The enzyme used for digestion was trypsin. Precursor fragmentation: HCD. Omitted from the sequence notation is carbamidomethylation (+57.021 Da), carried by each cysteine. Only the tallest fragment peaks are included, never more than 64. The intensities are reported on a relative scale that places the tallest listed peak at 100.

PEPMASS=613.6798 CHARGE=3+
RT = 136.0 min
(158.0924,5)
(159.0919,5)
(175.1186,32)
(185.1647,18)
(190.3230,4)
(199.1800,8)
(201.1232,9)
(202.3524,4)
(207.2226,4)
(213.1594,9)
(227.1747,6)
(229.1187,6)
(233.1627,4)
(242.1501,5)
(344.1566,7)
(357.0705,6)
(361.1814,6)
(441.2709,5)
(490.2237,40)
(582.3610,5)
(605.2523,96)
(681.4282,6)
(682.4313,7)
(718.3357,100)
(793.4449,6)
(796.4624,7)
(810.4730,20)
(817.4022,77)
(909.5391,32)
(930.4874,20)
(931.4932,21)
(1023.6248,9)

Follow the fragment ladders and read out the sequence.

The precursor has m/z 613.6798 and charge 3+, which gives a neutral mass of 1838.018 Da.

y ladder as read from the C-terminus, with water plus a proton (19.018) as the base:
y1 175.1186: +156.1008 = R
y ion 361.1814: +186.0628 = a gap that could be W, or A + D, or E + G
y ion 490.2237: +129.0423 = E
y ion 605.2523: +115.0286 = D
y ion 718.3357: +113.0834 = L/I
y ion 817.4022: +99.0665 = V
y ion 930.4874: +113.0852 = L/I
Last y ion to MH+: 908.54 = a gap (residues unknown)

Here is the b series, read from the N-terminus and starting from a proton (1.007):
b2 227.1747: +226.1674 = a mass that would fit L/I + L/I
b ion 582.3610: +355.1863 = a gap (residues unknown)
b ion 681.4282: +99.0672 = V
b ion 810.4730: +129.0448 = E
b ion 909.5391: +99.0661 = V

Putting the steps together: <gap 226.1674><gap 355.1863>VEVLVLDE<gap 186.0628>R. This is not a full sequence. Mass does not tell L from I, so L stands for either.

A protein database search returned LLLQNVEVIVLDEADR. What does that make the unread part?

226.1674 Da is LL, whose residues add up to 226.168.
355.1863 Da is LQN, whose residues add up to 355.186.
186.0628 Da is AD, whose residues add up to 186.064.
Calculated mass 1838.015 Da; observed 1838.018 Da.

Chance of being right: 99%
Interpreted peaks:
m/z 175.1186: y1 +R
m/z 361.1814: y3 +AD
m/z 490.2237: y4 +E
m/z 605.2523: y5 +D
m/z 718.3357: y6 +L
m/z 817.4022: y7 +V
m/z 930.4874: y8 +I
m/z 227.1747: b2 +LL
m/z 582.3610: b5 +LQN
m/z 681.4282: b6 +V
m/z 810.4730: b7 +E
m/z 909.5391: b8 +V
m/z 158.0924: y1-NH3
m/z 344.1566: y3-NH3
m/z 793.4449: b7-NH3
m/z 199.1800: a2
m/z 185.1647: VI-CO internal
m/z 201.1232: VE-CO internal
m/z 213.1594: VI internal
m/z 229.1187: VE internal
m/z 242.1501: LQ internal
m/z 441.2709: VEVI internal
m/z 931.4932: y8 13C